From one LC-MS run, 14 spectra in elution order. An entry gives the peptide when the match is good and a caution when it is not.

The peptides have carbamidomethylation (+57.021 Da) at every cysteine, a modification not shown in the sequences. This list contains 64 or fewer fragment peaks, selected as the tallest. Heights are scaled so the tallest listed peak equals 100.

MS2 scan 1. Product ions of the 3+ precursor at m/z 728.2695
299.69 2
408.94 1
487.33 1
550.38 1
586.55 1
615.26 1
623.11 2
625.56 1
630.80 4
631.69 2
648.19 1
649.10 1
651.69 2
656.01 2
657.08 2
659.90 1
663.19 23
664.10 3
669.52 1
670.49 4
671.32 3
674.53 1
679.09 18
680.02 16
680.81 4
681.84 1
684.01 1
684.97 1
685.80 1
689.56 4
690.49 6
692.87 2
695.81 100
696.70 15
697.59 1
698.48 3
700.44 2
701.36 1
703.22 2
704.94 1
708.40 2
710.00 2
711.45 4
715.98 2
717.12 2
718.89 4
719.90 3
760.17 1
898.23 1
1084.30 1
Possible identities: {"S[Phospho]GRQESDEDS[Phospho]DSDQPSRK": "30%", "SGRQES[Phospho]DEDS[Phospho]DSDQPSRK": "25%", "S[Phospho]GRQESDEDSDS[Phospho]DQPSRK": "15%", "SGRQES[Phospho]DEDSDS[Phospho]DQPSRK": "10%", "other": "20%"}
Identified fragments, taking the likeliest candidate:
663.19 y11-H2O++
695.81 precursor-H3PO4+++

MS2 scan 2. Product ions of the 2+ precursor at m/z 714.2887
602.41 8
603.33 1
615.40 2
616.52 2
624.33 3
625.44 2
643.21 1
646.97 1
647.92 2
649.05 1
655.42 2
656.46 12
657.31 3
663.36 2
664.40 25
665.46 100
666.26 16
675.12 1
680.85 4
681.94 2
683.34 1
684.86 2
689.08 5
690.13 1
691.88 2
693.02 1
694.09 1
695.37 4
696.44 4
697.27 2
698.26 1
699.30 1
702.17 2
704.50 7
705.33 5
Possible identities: not identified

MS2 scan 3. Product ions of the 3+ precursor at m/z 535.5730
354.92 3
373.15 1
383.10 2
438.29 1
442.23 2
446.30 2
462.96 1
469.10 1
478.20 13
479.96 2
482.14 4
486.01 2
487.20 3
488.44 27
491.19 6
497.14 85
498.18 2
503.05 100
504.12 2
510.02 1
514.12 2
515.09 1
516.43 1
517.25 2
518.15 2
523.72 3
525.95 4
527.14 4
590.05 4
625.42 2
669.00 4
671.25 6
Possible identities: {"S[Phospho]TSATDTHHVELAR": "60%", "ST[Phospho]SATDTHHVELAR": "15%", "STS[Phospho]ATDTHHVELAR": "15%"}
Identified fragments, taking the likeliest candidate:
488.44 y4
669.00 y12++
503.05 precursor-H3PO4+++

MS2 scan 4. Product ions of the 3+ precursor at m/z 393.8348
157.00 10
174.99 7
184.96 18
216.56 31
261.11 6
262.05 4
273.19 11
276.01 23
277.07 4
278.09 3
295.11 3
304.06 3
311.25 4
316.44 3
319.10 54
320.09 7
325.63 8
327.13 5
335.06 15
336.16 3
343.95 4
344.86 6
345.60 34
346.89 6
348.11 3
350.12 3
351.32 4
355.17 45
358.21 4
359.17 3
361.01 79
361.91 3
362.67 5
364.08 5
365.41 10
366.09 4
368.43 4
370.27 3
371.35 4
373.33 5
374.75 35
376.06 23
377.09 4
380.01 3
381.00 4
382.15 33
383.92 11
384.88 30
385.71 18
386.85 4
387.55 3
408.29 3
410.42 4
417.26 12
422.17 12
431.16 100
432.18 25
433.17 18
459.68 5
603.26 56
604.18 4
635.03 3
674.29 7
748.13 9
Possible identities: {"S[Phospho]RSGS[Phospho]IIGSR": "55%", "SRS[Phospho]GS[Phospho]IIGSR": "25%", "S[Phospho]RS[Phospho]GSIIGSR": "15%"}
Identified fragments, taking the likeliest candidate:
174.99 y1
319.10 y3
216.56 y4++
273.19 y5++
384.88 y7++
635.03 b5
748.13 b6
374.75 b6++
431.16 b7++
370.27 b4-H3PO4
325.63 b6-H3PO4++
382.15 b7-H3PO4++
422.17 b7-H2O++
157.00 b3-H3PO4++ or y1-H2O
361.01 precursor-H3PO4+++

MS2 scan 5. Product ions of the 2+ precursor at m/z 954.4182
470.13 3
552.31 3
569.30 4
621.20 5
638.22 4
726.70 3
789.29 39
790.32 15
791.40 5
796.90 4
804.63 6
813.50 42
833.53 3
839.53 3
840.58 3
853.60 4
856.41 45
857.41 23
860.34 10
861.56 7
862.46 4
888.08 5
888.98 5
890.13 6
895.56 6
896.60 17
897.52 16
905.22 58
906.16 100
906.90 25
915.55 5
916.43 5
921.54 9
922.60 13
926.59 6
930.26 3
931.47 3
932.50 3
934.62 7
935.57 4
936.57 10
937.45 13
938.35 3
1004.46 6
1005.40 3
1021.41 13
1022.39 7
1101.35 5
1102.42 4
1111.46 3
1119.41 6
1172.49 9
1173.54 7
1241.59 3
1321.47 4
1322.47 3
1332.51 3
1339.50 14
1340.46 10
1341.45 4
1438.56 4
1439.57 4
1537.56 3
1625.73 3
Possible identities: {"NAGQVVS[Phospho]PQSAPACAENK": "98%"}
Identified fragments:
621.20 y5
789.29 y7
860.34 y8
1172.49 y11
1339.50 y12
1438.56 y13
1537.56 y14
470.13 b5
569.30 b6
1119.41 b11
1241.59 y12-H3PO4
1321.47 y12-H2O
552.31 b6-NH3
638.22 b7-H3PO4
1021.41 b11-H3PO4
1101.35 b11-H2O
905.22 precursor-H3PO4++
790.32 y7 isotope
1022.39 b11-H3PO4 isotope
1173.54 y11 isotope

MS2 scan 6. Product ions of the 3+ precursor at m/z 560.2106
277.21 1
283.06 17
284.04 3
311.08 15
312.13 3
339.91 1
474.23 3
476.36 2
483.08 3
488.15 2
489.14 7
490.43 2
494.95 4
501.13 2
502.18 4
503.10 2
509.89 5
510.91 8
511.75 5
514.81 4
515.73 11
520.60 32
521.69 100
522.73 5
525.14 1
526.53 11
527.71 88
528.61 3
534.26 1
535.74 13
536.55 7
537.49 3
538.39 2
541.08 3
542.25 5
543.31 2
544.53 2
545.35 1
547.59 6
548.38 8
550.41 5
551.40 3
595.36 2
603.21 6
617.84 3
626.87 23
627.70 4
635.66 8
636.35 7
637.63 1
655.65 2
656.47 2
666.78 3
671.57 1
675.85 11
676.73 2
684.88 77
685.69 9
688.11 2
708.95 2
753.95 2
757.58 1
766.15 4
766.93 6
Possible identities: {"FYYSS[Phospho]GSSS[Phospho]PTHAK": "30%", "FYYSSGS[Phospho]SS[Phospho]PTHAK": "20%", "FYYS[Phospho]SGSSS[Phospho]PTHAK": "15%", "FYYSSGSS[Phospho]S[Phospho]PTHAK": "10%", "other": "25%"}
Identified fragments, taking the likeliest candidate:
476.36 y9++
684.88 y12++
311.08 b2
474.23 b3
510.91 y10-H3PO4++
635.66 y12-H3PO4++
675.85 y12-H2O++
514.81 b9-H3PO4++
283.06 a2
527.71 precursor-H3PO4+++

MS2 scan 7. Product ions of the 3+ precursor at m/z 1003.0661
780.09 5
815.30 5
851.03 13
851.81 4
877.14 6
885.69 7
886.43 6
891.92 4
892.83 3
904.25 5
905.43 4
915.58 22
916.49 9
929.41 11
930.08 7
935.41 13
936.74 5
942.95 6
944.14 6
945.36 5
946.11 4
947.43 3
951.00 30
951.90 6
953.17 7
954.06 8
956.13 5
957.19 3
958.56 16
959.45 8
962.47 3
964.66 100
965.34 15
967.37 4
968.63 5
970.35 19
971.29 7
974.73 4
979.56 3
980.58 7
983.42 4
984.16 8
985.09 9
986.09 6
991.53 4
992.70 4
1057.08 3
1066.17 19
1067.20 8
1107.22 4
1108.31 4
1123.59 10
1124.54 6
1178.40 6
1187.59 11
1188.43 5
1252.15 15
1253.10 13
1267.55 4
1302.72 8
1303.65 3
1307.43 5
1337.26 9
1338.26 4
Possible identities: {"SEEKPETVEEEDRAAEATEDQETSMS[Phospho]": "50%", "SEEKPETVEEEDRAAEATEDQETS[Phospho]MS": "30%", "SEEKPETVEEEDRAAEATEDQET[Phospho]SMS": "5%"}
Identified fragments, taking the likeliest candidate:
1178.40 y10
1307.43 y11
851.03 b15++
915.58 b16++
951.00 b17++
1066.17 b19++
1123.59 b20++
1187.59 b21++
1252.15 b22++
1302.72 b23++
1337.26 b24-H2O++

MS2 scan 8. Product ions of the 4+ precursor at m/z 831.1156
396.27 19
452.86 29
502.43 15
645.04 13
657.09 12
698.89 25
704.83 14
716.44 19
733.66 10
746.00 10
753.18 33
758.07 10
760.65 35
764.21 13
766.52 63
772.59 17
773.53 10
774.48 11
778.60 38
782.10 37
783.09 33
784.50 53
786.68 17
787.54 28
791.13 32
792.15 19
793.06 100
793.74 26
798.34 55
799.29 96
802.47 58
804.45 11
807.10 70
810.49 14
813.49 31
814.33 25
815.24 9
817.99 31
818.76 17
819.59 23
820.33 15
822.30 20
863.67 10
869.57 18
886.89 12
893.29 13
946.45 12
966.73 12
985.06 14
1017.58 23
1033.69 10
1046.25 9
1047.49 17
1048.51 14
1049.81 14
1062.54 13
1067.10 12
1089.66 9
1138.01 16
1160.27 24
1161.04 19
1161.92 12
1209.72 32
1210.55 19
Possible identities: {"HSSDINHLVTQGRES[Phospho]PEGSYTDDANQEVR": "70%", "HSSDINHLVT[Phospho]QGRESPEGSYTDDANQEVR": "10%", "HSSDINHLVTQGRESPEGS[Phospho]YTDDANQEVR": "5%", "other": "15%"}
Identified fragments, taking the likeliest candidate:
716.44 y6
946.45 y8
1047.49 y9
791.13 y14++
1160.27 y20++
1209.72 y21++
396.27 b7++
452.86 b8++
502.43 b9++
1138.01 b20++
793.06 b21+++
822.30 b15-H3PO4++
807.10 precursor-H3PO4++++
1048.51 y9 isotope

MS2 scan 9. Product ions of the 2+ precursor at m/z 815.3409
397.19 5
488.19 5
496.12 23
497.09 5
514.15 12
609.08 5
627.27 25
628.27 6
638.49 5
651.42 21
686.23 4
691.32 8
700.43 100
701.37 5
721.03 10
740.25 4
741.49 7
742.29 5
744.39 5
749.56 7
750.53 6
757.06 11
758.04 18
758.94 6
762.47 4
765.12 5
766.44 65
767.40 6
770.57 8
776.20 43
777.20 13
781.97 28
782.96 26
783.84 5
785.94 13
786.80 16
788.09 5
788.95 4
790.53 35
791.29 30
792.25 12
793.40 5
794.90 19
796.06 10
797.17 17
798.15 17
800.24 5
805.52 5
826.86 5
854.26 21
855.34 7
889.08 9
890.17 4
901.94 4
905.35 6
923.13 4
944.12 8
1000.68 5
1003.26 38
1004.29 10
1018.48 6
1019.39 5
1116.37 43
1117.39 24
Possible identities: {"DDPSVINIS[Phospho]DEMSK": "55%", "DDPSVINISDEMS[Phospho]K": "45%"}
Identified fragments, taking the likeliest candidate:
776.20 y6
1003.26 y8
1116.37 y9
700.43 y12++
514.15 b5
627.27 b6
854.26 b8
905.35 y8-H3PO4
1018.48 y9-H3PO4
651.42 y12-H3PO4++
691.32 y12-H2O++
397.19 b4-H2O
496.12 b5-H2O
766.44 precursor-H3PO4++
628.27 b6 isotope
777.20 y6 isotope
855.34 b8 isotope
1019.39 y9-H3PO4 isotope
1117.39 y9 isotope

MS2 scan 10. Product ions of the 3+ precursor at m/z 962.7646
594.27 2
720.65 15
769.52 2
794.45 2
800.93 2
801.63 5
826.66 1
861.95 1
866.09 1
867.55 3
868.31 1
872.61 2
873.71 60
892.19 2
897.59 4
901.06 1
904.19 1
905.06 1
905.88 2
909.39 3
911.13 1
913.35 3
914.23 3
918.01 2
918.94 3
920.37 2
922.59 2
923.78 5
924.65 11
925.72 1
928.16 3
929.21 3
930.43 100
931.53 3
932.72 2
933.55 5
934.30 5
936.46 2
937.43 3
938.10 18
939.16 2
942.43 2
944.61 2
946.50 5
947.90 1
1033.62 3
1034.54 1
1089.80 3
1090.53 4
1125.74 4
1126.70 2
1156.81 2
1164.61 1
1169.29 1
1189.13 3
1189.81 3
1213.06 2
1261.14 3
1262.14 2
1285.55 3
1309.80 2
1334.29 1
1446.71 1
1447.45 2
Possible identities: {"S[Phospho]TPPSSAIDIDATGLDAEENDIPANHR": "40%", "ST[Phospho]PPSSAIDIDATGLDAEENDIPANHR": "40%", "other": "20%"}
Identified fragments, taking the likeliest candidate:
1125.74 y21++
1261.14 y24++
873.71 y25+++
930.43 precursor-H3PO4+++

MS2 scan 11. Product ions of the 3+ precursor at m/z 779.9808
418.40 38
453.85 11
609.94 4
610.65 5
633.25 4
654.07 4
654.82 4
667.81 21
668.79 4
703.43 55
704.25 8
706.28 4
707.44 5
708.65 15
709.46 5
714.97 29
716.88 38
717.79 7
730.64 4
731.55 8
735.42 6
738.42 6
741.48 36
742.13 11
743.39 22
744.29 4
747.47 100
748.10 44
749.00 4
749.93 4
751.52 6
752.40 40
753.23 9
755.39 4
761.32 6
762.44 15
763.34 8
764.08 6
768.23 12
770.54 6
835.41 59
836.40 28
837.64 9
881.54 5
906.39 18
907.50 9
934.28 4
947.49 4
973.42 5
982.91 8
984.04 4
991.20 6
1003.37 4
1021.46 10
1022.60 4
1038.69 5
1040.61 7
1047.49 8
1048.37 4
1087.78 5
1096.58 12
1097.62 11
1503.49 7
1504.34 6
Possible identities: {"HYT[Phospho]VGS[Phospho]YDSFDAPSDYIIK": "25%", "HYTVGS[Phospho]YDS[Phospho]FDAPSDYIIK": "20%", "HYT[Phospho]VGSYDS[Phospho]FDAPSDYIIK": "10%", "HY[Phospho]TVGS[Phospho]YDSFDAPSDYIIK": "10%", "other": "35%"}
Identified fragments, taking the likeliest candidate:
738.42 y6
835.41 y7
418.40 y7++
906.39 y8
453.85 y8++
1021.46 y9
716.88 b11++
1503.49 b12
752.40 b12++
1096.58 b18++
633.25 y5-H2O
610.65 b10-H3PO4++
667.81 b11-H3PO4++
703.43 b12-H3PO4++
743.39 b12-H2O++
934.28 b16-H3PO4++
991.20 b17-H3PO4++
1047.49 b18-H3PO4++
747.47 precursor-H3PO4+++
836.40 y7 isotope
907.50 y8 isotope
1022.60 y9 isotope
1504.34 b12 isotope

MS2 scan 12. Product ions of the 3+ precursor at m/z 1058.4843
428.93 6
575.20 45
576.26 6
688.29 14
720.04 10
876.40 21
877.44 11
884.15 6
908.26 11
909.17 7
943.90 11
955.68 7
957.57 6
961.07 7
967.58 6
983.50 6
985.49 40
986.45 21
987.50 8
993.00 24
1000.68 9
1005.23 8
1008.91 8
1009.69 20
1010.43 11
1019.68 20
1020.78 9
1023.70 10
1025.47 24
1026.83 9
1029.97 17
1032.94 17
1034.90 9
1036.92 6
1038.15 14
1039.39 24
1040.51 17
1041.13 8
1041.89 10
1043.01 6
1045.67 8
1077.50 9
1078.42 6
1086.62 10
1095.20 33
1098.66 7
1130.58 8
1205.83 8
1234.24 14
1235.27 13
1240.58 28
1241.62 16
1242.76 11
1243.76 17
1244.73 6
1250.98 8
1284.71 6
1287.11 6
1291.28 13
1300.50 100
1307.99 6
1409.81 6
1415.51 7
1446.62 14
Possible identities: {"S[Phospho]PQGLSDTGYSSDGISGSLGEIPSLIPSDEK": "65%", "SPQGLS[Phospho]DTGYSSDGISGSLGEIPSLIPSDEK": "10%", "SPQGLSDT[Phospho]GYSSDGISGSLGEIPSLIPSDEK": "5%", "other": "20%"}
Identified fragments, taking the likeliest candidate:
575.20 y5
688.29 y6
985.49 y9
1098.66 y10
1284.71 y12
957.57 y19++
1095.20 b22++
1243.76 b25++
1300.50 b26++
967.58 y9-H2O
1415.51 b14-NH3
1250.98 b26-H3PO4++
1291.28 b26-H2O++
576.26 y5 isotope
986.45 y9 isotope

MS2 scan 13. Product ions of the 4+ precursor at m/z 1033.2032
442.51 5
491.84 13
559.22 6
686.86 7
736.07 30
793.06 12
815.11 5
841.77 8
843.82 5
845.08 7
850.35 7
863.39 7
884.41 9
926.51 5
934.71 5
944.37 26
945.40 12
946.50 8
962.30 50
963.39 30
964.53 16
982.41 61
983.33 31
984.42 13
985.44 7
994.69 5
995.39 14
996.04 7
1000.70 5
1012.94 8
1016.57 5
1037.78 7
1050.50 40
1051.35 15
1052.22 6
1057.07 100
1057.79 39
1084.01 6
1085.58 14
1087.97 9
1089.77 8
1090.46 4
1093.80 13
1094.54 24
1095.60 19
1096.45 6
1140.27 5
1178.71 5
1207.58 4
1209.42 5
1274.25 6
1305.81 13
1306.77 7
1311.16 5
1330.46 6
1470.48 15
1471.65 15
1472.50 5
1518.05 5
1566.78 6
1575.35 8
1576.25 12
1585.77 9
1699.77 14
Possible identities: {"SESGEEMLVPFQDAPVEVEENTELPDYLPEDES[Phospho]PTK": "80%", "SESGEEMLVPFQDAPVEVEENTELPDYLPEDESPT[Phospho]K": "5%"}
Identified fragments, taking the likeliest candidate:
982.41 y8
491.84 y8++
1470.48 y12
736.07 y12++
1207.58 y20++
1305.81 y22++
863.39 b8
962.30 b9
1209.42 b22++
1274.25 b23++
1518.05 b27++
884.41 y8-H3PO4
686.86 y12-H3PO4++
944.37 b9-H2O
1699.77 b16-NH3
1093.80 y18++ or y19-H3PO4++
945.40 b9-H2O isotope
963.39 b9 isotope
983.33 y8 isotope
1471.65 y12 isotope

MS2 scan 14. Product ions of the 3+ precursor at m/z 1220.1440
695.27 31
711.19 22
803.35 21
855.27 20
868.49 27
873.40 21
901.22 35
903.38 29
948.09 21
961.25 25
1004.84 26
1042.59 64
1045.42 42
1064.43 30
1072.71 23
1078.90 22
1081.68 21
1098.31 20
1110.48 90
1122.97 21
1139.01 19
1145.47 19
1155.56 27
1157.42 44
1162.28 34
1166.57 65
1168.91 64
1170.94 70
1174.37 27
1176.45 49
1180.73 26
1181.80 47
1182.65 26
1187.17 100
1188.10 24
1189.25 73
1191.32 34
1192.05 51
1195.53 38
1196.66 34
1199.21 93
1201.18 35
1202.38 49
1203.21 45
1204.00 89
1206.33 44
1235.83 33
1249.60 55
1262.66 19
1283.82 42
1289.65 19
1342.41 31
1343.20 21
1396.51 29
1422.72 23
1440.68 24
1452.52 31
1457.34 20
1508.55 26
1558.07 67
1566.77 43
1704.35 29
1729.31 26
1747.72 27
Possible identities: {"QQES[Phospho]DDS[Phospho]LVDYGEGGEGQFNEDGSFIGQYTVK": "60%", "QQESDDS[Phospho]LVDYGEGGEGQFNEDGS[Phospho]FIGQYTVK": "15%", "QQES[Phospho]DDSLVDYGEGGEGQFNEDGS[Phospho]FIGQYTVK": "15%", "other": "10%"}
Identified fragments, taking the likeliest candidate:
695.27 y6
1042.59 y9
1081.68 y20++
1110.48 y21++
1191.32 y22++
1162.28 b9
1072.71 y20-H2O++
1289.65 y24-H2O++
1064.43 b9-H3PO4
1145.47 b9-NH3
1342.41 b11-H3PO4
1174.37 b21-H3PO4++
1747.72 b31-H2O++
1440.68 y13-NH3 or b11

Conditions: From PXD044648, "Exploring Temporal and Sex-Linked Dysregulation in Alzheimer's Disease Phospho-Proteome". Taxon: Mus musculus. The sample: material: hippocampus; time: 9 months of age; extract: TiO2-enriched phosphopeptides. For digestion, trypsin was used. Peptides were fragmented with CID and the spectra were recorded on LTQ Orbitrap Elite. Fragment masses are of low resolution, good to about 0.5 m/z.